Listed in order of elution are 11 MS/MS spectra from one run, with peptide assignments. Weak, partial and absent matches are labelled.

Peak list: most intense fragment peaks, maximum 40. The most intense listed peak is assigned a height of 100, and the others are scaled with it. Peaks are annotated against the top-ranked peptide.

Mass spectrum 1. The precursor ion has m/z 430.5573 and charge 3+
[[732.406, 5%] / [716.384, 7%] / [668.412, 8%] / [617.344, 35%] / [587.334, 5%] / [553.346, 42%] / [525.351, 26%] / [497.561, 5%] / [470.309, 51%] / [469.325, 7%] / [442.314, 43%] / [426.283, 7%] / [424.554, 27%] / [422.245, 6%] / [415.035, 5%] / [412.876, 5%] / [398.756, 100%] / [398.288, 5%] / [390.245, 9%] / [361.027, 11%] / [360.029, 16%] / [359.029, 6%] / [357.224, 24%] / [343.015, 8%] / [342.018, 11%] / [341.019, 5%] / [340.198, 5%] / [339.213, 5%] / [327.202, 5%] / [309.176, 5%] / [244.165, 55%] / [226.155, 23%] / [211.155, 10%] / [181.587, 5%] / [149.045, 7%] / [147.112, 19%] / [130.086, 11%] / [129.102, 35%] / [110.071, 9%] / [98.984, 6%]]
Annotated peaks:
ion	m/z
y1	147.11
y6	716.38
y1-H2O	129.10
y1-NH3	130.09
p-H2O^3	424.55
Call: QSTEKPEETLK 60%

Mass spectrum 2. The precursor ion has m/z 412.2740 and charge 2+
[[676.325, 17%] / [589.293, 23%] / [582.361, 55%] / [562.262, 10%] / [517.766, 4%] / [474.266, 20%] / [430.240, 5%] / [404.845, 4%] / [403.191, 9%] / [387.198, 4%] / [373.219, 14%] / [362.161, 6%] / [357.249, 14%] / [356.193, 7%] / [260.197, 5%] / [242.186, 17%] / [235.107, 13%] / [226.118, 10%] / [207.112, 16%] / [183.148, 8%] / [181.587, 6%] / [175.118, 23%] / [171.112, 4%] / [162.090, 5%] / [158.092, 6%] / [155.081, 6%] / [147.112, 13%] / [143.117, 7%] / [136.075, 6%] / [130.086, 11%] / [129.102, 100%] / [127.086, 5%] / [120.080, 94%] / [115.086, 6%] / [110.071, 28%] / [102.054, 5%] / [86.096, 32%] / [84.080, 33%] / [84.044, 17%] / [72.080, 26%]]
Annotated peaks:
ion	m/z
y1	147.11
y2	260.20
y3	357.25
y6	582.36
b2	242.19
y1-H2O	129.10
y1-NH3	130.09
int(PGA)	226.12
imm K-NH3	84.08
imm L/I	86.10
Call: LKPGAPLK 70%

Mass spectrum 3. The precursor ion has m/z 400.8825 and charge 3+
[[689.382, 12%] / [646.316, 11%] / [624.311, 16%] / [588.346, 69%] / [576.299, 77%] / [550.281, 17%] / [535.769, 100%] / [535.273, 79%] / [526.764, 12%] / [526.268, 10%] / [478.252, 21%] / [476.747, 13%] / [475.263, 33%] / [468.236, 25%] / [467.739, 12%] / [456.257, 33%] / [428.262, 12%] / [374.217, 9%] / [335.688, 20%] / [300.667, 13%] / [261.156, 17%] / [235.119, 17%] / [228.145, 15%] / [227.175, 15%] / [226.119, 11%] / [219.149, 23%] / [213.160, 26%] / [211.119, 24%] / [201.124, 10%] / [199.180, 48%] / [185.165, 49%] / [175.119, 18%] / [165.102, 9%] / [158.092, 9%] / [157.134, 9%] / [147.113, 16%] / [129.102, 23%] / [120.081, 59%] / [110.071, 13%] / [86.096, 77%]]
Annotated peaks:
ion	m/z
y1	175.12
y6	588.35
y7	689.38
b9^2	478.25
y1-NH3	158.09
y2-H2O	228.15
imm L/I	86.10
Call: ERPETSAALAR 75%

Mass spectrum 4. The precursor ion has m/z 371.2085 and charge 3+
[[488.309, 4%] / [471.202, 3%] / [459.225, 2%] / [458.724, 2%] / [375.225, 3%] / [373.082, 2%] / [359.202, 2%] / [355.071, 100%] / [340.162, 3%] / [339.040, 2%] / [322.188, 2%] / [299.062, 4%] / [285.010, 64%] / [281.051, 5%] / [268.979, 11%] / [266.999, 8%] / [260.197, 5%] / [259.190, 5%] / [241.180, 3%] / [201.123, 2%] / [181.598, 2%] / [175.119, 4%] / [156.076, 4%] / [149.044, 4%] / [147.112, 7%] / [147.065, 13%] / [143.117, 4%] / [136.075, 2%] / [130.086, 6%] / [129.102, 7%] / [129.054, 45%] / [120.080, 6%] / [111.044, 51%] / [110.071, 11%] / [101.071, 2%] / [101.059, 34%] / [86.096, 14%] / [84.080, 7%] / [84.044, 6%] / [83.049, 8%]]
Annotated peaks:
ion	m/z
y1	147.11
y2	260.20
y3	375.23
y4	488.31
y1-H2O	129.10
y1-NH3	130.09
a2	143.12
imm Q-NH3	84.04
imm K-NH3	84.08
imm L/I	86.10
imm Q	101.07
imm H	110.07
Call: GIHQSTIDLK 90%

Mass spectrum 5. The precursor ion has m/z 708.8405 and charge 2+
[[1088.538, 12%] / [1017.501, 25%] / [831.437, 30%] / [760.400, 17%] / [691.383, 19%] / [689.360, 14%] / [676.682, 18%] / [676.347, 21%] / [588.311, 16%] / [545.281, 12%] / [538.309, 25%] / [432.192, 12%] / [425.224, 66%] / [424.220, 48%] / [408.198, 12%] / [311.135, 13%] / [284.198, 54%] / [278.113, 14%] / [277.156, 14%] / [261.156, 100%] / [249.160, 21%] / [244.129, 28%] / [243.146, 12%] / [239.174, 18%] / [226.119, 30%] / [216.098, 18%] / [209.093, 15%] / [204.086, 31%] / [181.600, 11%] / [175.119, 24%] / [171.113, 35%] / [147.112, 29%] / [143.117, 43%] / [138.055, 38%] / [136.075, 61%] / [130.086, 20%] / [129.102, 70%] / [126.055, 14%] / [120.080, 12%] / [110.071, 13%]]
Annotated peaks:
ion	m/z
y1	175.12
y6	588.31
y7	689.36
y8	760.40
y9	831.44
y11	1017.50
y12	1088.54
b3-H2O	311.14
Call: EAQAGEAATGEGGLR 90%

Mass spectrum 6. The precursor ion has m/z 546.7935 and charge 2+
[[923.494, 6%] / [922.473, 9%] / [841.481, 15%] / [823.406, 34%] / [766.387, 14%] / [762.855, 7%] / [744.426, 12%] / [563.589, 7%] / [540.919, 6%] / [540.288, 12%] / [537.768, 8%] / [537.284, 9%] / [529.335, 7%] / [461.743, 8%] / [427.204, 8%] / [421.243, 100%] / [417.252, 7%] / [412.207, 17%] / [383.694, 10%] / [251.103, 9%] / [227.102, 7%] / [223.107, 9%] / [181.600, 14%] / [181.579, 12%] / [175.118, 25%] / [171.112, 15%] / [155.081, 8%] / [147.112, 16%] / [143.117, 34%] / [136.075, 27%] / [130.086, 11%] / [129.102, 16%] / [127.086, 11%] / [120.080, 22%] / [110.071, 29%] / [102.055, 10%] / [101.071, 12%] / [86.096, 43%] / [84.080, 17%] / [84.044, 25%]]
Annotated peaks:
ion	m/z
y1	175.12
y3	427.20
y4	540.29
y6	766.39
y6^2	383.69
y7	823.41
y7^2	412.21
y8	922.47
y8^2	461.74
b2	171.11
a2	143.12
imm E-H2O	84.04
imm L/I	86.10
imm E	102.06
imm H	110.07
Call: GLVGPELHDR 99%

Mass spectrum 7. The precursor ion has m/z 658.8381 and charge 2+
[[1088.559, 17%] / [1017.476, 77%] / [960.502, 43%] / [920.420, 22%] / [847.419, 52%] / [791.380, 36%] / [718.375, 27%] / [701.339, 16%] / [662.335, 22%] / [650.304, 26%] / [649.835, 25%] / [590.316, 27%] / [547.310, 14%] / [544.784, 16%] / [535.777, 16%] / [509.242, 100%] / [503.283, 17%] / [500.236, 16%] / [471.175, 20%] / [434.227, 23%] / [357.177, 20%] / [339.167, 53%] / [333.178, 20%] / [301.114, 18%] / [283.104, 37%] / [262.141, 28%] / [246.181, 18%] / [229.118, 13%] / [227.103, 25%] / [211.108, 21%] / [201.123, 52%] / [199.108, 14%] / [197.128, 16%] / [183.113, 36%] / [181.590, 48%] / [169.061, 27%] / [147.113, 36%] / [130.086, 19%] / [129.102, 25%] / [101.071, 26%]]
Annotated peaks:
ion	m/z
y1	147.11
y3	333.18
y7	718.38
y8	847.42
y9	960.50
y10	1088.56
y10^2	544.78
b2	229.12
b3	357.18
y1-H2O	129.10
y1-NH3	130.09
y10-H2O^2	535.78
b2-H2O	211.11
b3-H2O	339.17
a2	201.12
p-H2O^2	649.84
int(EQLE)	500.24
imm Q	101.07
Call: VEQLEASVQEGK 40%; or VQELEASVQEGK 35%
Probable second peptide in the scan: EGNPEEDLTADK, charge 2, m/z 659.29; its peaks: y2 262.14, b3 301.11, y4 434.23, y5 547.31, y6 662.34, y7 791.38, y8 920.42, y9 1017.48

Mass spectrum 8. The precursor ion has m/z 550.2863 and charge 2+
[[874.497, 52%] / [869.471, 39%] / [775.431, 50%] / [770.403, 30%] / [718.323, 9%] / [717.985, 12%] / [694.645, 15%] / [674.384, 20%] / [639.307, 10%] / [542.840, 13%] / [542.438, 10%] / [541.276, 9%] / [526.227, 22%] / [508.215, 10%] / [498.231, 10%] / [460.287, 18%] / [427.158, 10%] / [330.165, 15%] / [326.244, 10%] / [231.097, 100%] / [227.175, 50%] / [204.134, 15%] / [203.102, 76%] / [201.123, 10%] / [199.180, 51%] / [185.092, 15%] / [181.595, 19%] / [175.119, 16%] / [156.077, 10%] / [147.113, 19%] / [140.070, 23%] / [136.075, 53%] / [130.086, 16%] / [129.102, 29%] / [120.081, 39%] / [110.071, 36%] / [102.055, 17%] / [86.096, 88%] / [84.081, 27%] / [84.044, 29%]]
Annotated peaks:
ion	m/z
y1	147.11
y6	770.40
y7	869.47
b2	231.10
b3	330.17
y1-H2O	129.10
y1-NH3	130.09
a2	203.10
p-H2O^2	541.28
imm E-H2O	84.04
imm K-NH3	84.08
imm L/I	86.10
imm E	102.06
imm F	120.08
Call: TEVSEFFLK 90%

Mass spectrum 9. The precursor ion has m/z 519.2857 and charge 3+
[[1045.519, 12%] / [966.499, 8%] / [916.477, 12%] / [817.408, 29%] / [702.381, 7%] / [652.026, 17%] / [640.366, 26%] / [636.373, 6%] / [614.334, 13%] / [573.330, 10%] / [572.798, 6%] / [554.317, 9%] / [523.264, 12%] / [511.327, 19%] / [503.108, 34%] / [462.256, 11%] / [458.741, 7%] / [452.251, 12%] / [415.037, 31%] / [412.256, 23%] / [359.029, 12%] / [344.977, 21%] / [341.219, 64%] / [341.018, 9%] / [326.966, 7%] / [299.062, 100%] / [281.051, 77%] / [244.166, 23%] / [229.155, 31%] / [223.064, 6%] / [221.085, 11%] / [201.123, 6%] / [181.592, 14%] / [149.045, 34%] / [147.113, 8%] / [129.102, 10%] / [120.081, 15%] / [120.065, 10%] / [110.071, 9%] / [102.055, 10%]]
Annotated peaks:
ion	m/z
y1	147.11
y2	244.17
y3	341.22
y4	412.26
y5	511.33
y6	640.37
b6	702.38
b7	817.41
b8	916.48
b8^2	458.74
b9	1045.52
b9^2	523.26
b10^2	572.80
y1-H2O	129.10
imm E	102.06
imm F	120.08
Call: KPFSIEDVEVAPPK 99%

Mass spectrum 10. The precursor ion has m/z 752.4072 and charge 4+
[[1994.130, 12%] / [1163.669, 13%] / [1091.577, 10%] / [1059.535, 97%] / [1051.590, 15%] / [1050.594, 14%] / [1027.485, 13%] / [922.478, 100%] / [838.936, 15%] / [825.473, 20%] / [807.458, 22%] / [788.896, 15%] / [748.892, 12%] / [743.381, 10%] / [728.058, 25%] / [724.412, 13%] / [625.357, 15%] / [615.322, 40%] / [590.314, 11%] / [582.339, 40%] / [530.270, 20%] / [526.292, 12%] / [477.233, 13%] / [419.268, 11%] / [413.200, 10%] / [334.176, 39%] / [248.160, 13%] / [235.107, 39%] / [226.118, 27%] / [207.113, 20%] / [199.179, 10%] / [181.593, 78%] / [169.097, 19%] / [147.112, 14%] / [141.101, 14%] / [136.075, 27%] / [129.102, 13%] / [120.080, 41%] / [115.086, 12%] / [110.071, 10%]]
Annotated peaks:
ion	m/z
y1	147.11
y2	248.16
y13^2	788.90
y16^2	922.48
y16^3	615.32
y19^2	1091.58
y19^3	728.06
b6	625.36
b8	825.47
b10	1050.59
b11	1163.67
y1-H2O	129.10
b8-H2O	807.46
int(PA-CO)	141.10
int(PA)	169.10
int(PQ)	226.12
int(PSVE)	413.20
int(PSVEI)	526.29
b10 M+1	1051.59
Call: VPSVEIVTPQLPAVEIEEGRLEMIETK 90%

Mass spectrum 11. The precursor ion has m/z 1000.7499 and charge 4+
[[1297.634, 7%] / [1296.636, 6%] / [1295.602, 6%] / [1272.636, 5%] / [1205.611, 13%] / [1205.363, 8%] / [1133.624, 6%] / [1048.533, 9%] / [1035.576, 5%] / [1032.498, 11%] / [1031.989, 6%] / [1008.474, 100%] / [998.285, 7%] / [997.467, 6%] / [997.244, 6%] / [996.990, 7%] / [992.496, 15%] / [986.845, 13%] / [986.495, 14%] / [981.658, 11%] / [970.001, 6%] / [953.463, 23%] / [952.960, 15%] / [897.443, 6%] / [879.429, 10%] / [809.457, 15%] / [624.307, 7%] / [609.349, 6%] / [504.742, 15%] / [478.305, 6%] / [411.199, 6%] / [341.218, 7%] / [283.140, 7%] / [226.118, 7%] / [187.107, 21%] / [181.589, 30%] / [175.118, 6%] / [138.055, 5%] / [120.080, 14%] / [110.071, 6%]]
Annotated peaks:
ion	m/z
y1	175.12
y6	624.31
y10	1008.47
y10^2	504.74
y13	1295.60
y19^2	952.96
y21^2	1031.99
b6	609.35
b8	809.46
b11	1133.62
int(PQ)	226.12
int(PGQ)	283.14
int(PGQQ)	411.20
imm F	120.08
y19^2 M+1	953.46
y21^2 M+1	1032.50
Call: MPPLGISLPQVELTGFGEAGTPGQQAQSTVPSAEGTAGYR 60%

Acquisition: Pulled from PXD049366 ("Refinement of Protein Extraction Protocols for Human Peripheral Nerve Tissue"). The sample derives from Homo sapiens. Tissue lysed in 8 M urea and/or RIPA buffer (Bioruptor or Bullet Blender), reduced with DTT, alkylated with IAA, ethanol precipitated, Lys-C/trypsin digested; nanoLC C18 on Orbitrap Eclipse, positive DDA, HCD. The digest was prepared with trypsin. Spectra were acquired by HCD fragmentation; the instrument was Orbitrap Eclipse.